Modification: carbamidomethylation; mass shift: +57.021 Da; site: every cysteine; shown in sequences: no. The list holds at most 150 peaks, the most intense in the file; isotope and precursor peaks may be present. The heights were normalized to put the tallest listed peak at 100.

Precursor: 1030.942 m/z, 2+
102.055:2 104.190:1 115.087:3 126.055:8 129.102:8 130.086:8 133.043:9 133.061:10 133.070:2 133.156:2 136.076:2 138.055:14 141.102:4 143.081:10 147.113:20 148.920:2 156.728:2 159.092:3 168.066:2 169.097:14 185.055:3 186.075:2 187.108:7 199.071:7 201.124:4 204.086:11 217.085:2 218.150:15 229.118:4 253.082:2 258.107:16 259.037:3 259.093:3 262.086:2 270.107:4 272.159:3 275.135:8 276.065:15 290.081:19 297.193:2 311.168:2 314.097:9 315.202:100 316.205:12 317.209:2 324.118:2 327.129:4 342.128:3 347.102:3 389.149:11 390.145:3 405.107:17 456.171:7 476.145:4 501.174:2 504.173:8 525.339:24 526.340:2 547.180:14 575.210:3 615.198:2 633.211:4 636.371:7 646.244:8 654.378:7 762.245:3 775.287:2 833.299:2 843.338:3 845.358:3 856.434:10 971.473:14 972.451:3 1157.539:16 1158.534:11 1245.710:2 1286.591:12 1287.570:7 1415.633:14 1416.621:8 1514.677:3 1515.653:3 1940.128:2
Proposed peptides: {"AADCEVEQ(deam)WDSDEPIPAK": 0.99}
PTMs: deamidation on Q8
Elemental formula: C87H129N21O35S
Calculated monoisotopic mass: 2059.8681 Da
Backbone bonds with an ion: 13 of 17
Taxon: Homo sapiens
Fragment annotation: {"102.055": "imm E", "115.087": "a2", "129.102": "y1-H2O", "130.086": "y1-NH3", "133.043": "imm C(cam)", "141.102": "internal-PA-CO", "143.081": "b2", "147.113": "y1", "159.092": "imm W", "169.097": "internal-PA", "201.124": "y2-NH3", "218.150": "y2", "229.118": "internal-EV", "258.107": "b3", "259.093": "internal-EQ(deam)", "262.086": "internal-CE-CO", "276.065": "internal-DC", "290.081": "internal-CE", "297.193": "y3-H2O", "315.202": "y3", "316.205": "y3 isotope", "317.209": "y3 2nd isotope", "324.118": "internal-DEP-H2O", "342.128": "internal-DEP", "347.102": "internal-ADC", "389.149": "internal-CEV", "405.107": "internal-DCE", "476.145": "internal-ADCE", "504.173": "internal-DCEV", "525.339": "y5", "526.340": "y5 isotope", "547.180": "b5", "636.371": "y6-H2O", "646.244": "b6", "654.378": "y6", "775.287": "b7", "856.434": "y8", "971.473": "y9", "1157.539": "y10", "1158.534": "y10 isotope", "1286.591": "y11", "1415.633": "y12", "1514.677": "y13"}

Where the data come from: The material is from Homo sapiens. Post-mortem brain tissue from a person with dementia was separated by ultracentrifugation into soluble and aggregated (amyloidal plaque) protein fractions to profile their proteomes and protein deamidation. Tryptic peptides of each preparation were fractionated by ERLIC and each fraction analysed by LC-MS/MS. Sample conditions: run type: fraction series; material: post-mortem brain tissue; clinical group: dementia; fraction: ERLIC fraction 18. Protease for the digest: trypsin. The peptide ions were fragmented by HCD.